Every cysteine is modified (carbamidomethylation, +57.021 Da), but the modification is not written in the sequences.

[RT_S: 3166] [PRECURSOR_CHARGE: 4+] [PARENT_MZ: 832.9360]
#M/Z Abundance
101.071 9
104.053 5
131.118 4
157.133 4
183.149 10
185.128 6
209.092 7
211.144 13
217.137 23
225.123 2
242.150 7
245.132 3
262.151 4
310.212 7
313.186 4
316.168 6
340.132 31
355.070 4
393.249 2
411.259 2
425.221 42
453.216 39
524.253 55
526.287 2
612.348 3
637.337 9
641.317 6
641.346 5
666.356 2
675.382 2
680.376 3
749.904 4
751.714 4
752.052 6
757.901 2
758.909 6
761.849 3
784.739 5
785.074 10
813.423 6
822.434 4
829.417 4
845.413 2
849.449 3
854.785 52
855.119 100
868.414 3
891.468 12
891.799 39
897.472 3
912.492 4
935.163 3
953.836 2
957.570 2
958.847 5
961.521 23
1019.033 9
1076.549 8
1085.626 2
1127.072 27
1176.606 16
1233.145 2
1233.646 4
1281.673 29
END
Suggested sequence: PPM[+15.9949]IALQPLVTDDPTQVHHHQEVILVQTR 90%
Formula: C147H238N42O44S
Calculated monoisotopic mass: 3327.7398 Da
Mass error: -7.5 ppm
Share of listed intensity explained: 49%
Protein: Transcriptional repressor protein YY1 (YY1, P25490)
Location: 81-109
Precursor neutral mass: 3327.715 Da
Order not fixed by the main ion series: P1-I4, P14-H18, E22-R29
Explained peaks: 957.570 = y8; 1085.626 = y9; 680.376 = y11^2+; 961.521 = y16^2+; 641.346 = y16^3+; 1019.033 = y17^2+; 1076.549 = y18^2+; 1127.072 = y19^2+; 751.714 = y19^3+; 1176.606 = y20^2+; 784.739 = y20^3+; 1233.145 = y21^2+; 822.434 = y21^3+; 1281.673 = y22^2+; 854.785 = y22^3+; 897.472 = y23^3+; 935.163 = y24^3+; 958.847 = y25^3+; 310.212 = internal PLV; 313.186 = internal ALQ; 411.259 = internal PLVT; 526.287 = internal PLVTD; 641.317 = internal PLVTDD; 101.071 = Imm-Q; 104.053 = Imm-M; 752.052 = y19^3+ 13C; 785.074 = y20^3+ 13C; 855.119 = y22^3+ 13C; 1233.646 = y21^2+ 13C

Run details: Sample from Homo sapiens. Recorded for this sample: strain: U2OS; material: cells; extract: SUMO-modified peptides enriched; method: Q Exactive HF, fractionated; fraction: fraction 5. Peptides were fragmented with HCD.